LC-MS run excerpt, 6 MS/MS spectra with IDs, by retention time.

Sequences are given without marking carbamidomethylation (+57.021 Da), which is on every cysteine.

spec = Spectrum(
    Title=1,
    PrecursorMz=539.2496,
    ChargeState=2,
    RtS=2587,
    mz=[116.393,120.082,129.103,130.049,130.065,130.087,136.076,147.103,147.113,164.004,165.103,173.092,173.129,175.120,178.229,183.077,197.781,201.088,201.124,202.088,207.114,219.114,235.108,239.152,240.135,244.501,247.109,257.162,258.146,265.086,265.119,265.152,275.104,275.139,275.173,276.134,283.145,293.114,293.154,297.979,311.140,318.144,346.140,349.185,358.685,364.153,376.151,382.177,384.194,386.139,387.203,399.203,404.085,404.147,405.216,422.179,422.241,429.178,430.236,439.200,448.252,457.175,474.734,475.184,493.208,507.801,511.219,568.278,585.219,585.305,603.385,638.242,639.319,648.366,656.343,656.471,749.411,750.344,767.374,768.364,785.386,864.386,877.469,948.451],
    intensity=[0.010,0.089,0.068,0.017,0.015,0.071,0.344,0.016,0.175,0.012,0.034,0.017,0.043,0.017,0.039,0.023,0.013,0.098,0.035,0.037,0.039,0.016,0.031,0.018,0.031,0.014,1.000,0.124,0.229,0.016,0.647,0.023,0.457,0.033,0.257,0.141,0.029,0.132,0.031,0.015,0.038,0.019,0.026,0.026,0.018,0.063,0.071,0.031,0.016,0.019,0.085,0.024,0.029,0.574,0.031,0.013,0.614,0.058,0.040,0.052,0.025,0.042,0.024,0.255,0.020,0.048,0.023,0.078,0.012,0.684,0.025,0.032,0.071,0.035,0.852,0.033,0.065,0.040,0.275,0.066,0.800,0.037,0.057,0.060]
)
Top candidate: EYEAYFQK (very strong, 99%)
Labelled peaks: 120.082 = imm F, 129.103 = y1-H2O, 130.087 = y1-NH3, 136.076 = imm Y, 147.113 = y1, 173.092 = internal-EA-CO, 183.077 = internal-EA-H2O, 201.088 = internal-EA, 207.114 = internal-AY-CO, 235.108 = internal-AY, 257.162 = y2-H2O, 258.146 = y2-NH3, 265.119 = a2, 275.104 = b2-H2O, 275.173 = y2, 276.134 = internal-FQ, 283.145 = internal-YF-CO, 293.114 = b2, 293.154 = y4²⁺, 311.140 = internal-YF, 346.140 = internal-YEA-H2O, 364.153 = internal-YEA, 382.177 = internal-AYF, 384.194 = y6-H2O²⁺, 404.147 = b3-H2O, 405.216 = y3-NH3, 422.241 = y3, 439.200 = internal-YFQ, 474.734 = y7²⁺, 475.184 = b4-H2O, 511.219 = internal-EAYF, 568.278 = y4-NH3, 585.305 = y4, 639.319 = y5-NH3, 656.343 = y5, 767.374 = y6-H2O, 768.364 = y6-NH3, 785.386 = y6, 948.451 = y7

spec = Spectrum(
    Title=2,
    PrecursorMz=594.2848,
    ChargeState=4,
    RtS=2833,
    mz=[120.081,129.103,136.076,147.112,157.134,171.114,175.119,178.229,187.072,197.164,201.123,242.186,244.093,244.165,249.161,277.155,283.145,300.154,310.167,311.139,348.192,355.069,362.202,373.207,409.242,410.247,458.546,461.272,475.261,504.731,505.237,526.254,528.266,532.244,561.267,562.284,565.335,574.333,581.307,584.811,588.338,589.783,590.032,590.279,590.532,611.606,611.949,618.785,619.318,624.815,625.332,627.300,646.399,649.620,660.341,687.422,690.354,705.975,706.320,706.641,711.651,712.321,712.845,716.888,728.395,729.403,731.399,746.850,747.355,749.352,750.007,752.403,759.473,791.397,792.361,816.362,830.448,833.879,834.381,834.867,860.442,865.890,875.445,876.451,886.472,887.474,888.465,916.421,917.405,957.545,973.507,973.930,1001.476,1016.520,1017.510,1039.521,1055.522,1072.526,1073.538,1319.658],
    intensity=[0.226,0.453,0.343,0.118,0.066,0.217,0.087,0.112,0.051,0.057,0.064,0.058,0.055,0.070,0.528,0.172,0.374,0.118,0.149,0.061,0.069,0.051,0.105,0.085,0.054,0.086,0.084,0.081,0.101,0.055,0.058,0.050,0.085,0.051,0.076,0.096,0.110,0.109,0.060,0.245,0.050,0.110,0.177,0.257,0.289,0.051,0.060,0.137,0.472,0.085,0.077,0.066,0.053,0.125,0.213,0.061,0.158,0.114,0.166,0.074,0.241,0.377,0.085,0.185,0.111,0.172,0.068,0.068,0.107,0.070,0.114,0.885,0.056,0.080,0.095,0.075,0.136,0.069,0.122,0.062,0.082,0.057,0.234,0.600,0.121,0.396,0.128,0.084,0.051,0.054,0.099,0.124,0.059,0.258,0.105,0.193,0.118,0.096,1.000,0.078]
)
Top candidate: KIWDTVEEHDIGCTAGSGKDR (very strong, 99%)
Labelled peaks: 175.119 = y1, 242.186 = b2, 310.167 = y6²⁺, 458.546 = y13³⁺, 475.261 = y4, 504.731 = y10²⁺, 505.237 = y10²⁺ M+1, 561.267 = y11²⁺, 562.284 = y5, 589.783 = p-H2O⁴⁺, 590.032 = p-NH3⁴⁺, 590.279 = p-NH3⁴⁺ M+1, 590.532 = p-NH3⁴⁺ M+2, 618.785 = y12²⁺, 619.318 = y6, 627.300 = b10²⁺, 649.620 = y18³⁺, 690.354 = y7, 711.651 = y19³⁺, 749.352 = y20³⁺, 791.397 = y8, 792.361 = b13²⁺, 816.362 = y15²⁺, 833.879 = b14-H2O²⁺, 834.381 = b14-NH3²⁺, 865.890 = y16²⁺, 916.421 = y17²⁺, 973.930 = y18²⁺, 1001.476 = b8

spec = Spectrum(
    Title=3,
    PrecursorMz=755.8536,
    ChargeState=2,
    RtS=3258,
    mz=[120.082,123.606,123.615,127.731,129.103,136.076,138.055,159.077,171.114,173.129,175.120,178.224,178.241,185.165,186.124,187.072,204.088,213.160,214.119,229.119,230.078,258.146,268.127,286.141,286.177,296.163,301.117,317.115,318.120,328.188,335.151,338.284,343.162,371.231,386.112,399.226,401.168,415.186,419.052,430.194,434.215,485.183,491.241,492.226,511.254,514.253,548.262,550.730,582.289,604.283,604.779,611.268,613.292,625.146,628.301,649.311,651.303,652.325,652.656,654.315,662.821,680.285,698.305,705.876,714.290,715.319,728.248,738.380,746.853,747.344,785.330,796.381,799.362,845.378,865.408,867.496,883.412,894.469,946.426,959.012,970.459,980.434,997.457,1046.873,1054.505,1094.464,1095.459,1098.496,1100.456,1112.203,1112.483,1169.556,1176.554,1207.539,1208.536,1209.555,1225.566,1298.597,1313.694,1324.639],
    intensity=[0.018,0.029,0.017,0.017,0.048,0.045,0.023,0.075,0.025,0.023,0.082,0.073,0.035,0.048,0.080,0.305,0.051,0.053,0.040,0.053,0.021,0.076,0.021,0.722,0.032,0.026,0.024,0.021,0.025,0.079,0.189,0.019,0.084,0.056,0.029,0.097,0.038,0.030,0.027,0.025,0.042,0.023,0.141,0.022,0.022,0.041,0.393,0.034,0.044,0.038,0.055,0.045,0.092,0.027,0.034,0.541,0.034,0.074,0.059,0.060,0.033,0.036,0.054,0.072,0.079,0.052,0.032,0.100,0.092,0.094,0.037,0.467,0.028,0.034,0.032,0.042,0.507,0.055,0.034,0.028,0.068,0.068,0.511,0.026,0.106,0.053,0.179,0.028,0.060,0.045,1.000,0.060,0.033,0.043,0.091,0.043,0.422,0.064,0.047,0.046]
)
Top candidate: GEVLDNSFTGGVCR (very strong, 99%)
Labelled peaks: 120.082 = imm F, 159.077 = a2, 175.120 = y1, 185.165 = internal-VL-CO, 187.072 = b2, 213.160 = internal-VL, 214.119 = internal-GGV, 229.119 = internal-EV, 230.078 = internal-DN, 258.146 = a3, 268.127 = b3-H2O, 286.141 = b3, 318.120 = y2-NH3, 328.188 = internal-VLD, 335.151 = y2, 343.162 = internal-LDN, 371.231 = a4, 399.226 = b4, 430.194 = internal-LDNS, 434.215 = y3, 491.241 = y4, 514.253 = b5, 548.262 = y5, 604.283 = y11-H2O²⁺, 604.779 = y11-NH3²⁺, 611.268 = b6-NH3, 613.292 = y11²⁺, 628.301 = b6, 649.311 = y6, 654.315 = y12-NH3²⁺, 662.821 = y12²⁺, 698.305 = b7-NH3, 746.853 = p-H2O²⁺, 747.344 = p-NH3²⁺, 796.381 = y7, 845.378 = b8-NH3, 865.408 = y8-H2O, 883.412 = y8, 946.426 = b9-NH3, 980.434 = y9-NH3, 997.457 = y9, 1094.464 = y10-H2O, 1095.459 = y10-NH3, 1112.483 = y10, 1176.554 = b12, 1208.536 = y11-NH3, 1225.566 = y11, 1324.639 = y12

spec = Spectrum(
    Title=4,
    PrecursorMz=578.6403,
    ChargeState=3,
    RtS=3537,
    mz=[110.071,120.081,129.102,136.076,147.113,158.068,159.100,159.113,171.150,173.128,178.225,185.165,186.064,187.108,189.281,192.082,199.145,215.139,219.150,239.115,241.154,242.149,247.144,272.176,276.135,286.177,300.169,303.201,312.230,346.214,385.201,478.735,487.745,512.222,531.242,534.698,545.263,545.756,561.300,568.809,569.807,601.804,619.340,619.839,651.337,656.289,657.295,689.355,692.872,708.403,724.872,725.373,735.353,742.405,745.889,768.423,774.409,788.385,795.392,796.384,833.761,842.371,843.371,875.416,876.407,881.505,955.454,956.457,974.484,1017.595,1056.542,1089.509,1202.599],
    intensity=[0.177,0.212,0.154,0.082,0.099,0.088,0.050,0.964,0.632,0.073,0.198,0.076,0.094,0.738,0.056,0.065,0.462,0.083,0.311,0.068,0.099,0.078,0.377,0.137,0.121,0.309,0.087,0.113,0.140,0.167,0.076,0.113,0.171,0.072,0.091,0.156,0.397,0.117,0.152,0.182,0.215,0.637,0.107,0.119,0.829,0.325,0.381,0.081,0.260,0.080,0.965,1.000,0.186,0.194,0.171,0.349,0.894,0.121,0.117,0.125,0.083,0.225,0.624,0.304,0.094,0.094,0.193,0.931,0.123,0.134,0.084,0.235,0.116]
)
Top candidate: SVVFVIDVSGSM[Oxidation]HGRK (very strong, 99%)
Labelled peaks: 110.071 = imm H, 120.081 = imm F, 129.102 = y1-H2O, 147.113 = y1, 159.113 = a2, 187.108 = b2, 219.150 = internal-VF-CO, 247.144 = internal-VF, 286.177 = b3, 346.214 = internal-VVF, 487.745 = y9²⁺, 545.263 = y10²⁺, 569.807 = y11-CH4SO²⁺, 601.804 = y11²⁺, 619.340 = y12-CH4SO²⁺, 619.839 = y12-CH4SO²⁺ M+1, 651.337 = y12²⁺, 692.872 = y13-CH4SO²⁺, 724.872 = y13²⁺, 725.373 = y13²⁺ M+1, 742.405 = y14-CH4SO²⁺, 774.409 = y14²⁺, 788.385 = y7, 875.416 = y8, 974.484 = y9, 1089.509 = y10, 1202.599 = y11
Likely also present: VVLWGSDYSK, charge 2, m/z 577.30; its peaks: 199.145 = b2, 312.230 = b3, 656.289 = y6, 842.371 = y7, 955.454 = y8

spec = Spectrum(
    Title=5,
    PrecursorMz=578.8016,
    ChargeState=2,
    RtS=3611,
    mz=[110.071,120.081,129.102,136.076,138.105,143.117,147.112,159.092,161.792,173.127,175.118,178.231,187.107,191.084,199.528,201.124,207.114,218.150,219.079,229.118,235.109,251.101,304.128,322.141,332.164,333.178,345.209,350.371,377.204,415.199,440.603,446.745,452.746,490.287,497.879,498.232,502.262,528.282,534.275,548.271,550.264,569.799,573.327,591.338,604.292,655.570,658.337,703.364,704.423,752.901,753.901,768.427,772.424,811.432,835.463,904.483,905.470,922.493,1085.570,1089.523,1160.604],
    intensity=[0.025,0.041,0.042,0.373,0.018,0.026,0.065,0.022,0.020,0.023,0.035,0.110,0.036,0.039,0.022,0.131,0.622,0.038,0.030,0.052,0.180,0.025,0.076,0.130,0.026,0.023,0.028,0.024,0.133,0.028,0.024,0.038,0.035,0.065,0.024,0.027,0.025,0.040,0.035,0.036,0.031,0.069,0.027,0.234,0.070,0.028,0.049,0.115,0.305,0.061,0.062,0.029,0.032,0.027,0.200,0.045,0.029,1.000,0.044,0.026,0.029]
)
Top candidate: AYSMLTITEK (very strong, 99%)
Labelled peaks: 129.102 = y1-H2O, 136.076 = imm Y, 147.112 = y1, 191.084 = internal-SM-CO, 207.114 = a2, 219.079 = internal-SM, 235.109 = b2, 251.101 = internal-YS, 304.128 = b3-H2O, 322.141 = b3, 332.164 = internal-SML, 377.204 = y3, 452.746 = y8-H2O²⁺, 490.287 = y4, 534.275 = y9-H2O²⁺, 569.799 = p-H2O²⁺, 573.327 = y5-H2O, 591.338 = y5, 704.423 = y6, 835.463 = y7, 904.483 = y8-H2O, 905.470 = y8-NH3, 922.493 = y8, 1085.570 = y9

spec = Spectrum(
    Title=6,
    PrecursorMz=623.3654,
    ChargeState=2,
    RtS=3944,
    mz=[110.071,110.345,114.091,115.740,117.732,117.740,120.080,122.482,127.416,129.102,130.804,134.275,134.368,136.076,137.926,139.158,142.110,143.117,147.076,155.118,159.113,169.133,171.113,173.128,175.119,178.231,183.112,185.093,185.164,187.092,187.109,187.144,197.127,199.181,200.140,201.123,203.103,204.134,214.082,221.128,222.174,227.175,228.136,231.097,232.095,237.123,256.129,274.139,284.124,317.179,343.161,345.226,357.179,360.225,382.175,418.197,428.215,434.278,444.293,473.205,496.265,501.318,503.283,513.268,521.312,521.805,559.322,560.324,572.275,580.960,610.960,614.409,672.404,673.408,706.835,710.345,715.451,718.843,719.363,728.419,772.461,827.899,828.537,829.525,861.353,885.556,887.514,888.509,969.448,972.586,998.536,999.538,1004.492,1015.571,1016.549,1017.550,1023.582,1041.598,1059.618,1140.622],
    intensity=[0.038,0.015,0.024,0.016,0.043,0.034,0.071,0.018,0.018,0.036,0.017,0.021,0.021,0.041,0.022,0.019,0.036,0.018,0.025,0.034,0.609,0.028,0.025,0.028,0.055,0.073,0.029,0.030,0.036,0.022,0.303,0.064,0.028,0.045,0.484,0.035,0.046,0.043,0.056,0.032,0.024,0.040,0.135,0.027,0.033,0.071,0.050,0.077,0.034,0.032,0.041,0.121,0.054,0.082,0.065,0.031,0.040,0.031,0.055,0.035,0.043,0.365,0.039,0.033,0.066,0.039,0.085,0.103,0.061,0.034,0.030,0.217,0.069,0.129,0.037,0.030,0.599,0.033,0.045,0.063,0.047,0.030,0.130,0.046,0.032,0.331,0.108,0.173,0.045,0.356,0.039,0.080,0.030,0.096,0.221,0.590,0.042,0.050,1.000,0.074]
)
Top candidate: SVSSGLTIGVGIR (very strong, 99%)
Labelled peaks: 143.117 = internal-GL-CO, 159.113 = a2, 171.113 = internal-GL, 175.119 = y1, 187.109 = b2, 214.082 = internal-SSG-H2O, 232.095 = internal-SSG, 256.129 = b3-H2O, 274.139 = b3, 343.161 = b4-H2O, 345.226 = y3, 418.197 = b5, 434.278 = y9-H2O²⁺, 444.293 = y4, 501.318 = y5, 513.268 = b6-H2O, 521.312 = y11-H2O²⁺, 521.805 = y11-NH3²⁺, 614.409 = y6, 715.451 = y7, 828.537 = y8, 885.556 = y9, 972.586 = y10, 1041.598 = y11-H2O, 1059.618 = y11
Likely also present: NIEDVIAQGVGK, charge 2, m/z 621.84; its peaks: 204.134 = y2, 228.136 = b2, 357.179 = b3, 360.225 = y4, 559.322 = y6, 672.404 = y7

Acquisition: The peptides result from digestion with trypsin. Instrument: Orbitrap Fusion Lumos; fragmentation: HCD.